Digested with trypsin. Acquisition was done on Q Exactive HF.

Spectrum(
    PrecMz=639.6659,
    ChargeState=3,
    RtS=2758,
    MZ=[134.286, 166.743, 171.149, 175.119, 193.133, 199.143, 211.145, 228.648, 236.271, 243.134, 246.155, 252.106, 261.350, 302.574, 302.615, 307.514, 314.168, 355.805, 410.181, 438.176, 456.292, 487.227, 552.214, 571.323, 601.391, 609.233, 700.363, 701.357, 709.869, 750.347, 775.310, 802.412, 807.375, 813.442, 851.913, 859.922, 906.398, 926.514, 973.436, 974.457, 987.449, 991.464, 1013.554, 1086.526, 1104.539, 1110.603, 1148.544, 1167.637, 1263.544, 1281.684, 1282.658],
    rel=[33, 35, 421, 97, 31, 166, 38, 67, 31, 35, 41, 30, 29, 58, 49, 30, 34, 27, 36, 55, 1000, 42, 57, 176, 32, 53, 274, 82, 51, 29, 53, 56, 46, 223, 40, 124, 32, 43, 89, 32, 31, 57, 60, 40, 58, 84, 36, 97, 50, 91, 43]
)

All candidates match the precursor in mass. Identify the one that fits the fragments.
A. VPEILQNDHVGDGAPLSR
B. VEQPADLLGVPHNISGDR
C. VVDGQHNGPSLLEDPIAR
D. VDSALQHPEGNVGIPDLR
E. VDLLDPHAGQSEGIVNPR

C, VVDGQHNGPSLLEDPIAR.

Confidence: 99%
Ions assigned: 175.119 = y1, 246.155 = y2, 456.292 = y4, 228.648 = y4(2+), 571.323 = y5, 700.363 = y6, 813.442 = y7, 926.514 = y8, 1013.554 = y9, 1110.603 = y10, 1167.637 = y11, 1281.684 = y12, 709.869 = y13(2+), 802.412 = y15(2+), 859.922 = y16(2+), 199.143 = b2, 314.168 = b3, 750.347 = b7, 807.375 = b8, 991.464 = b10, 1104.539 = b11, 701.357 = y13-17(2+), 973.436 = b10-18, 487.227 = b10-18(2+), 1086.526 = b11-18, 171.149 = a2, 211.145 = internal-PI, 243.134 = internal-LE, 252.106 = internal-HN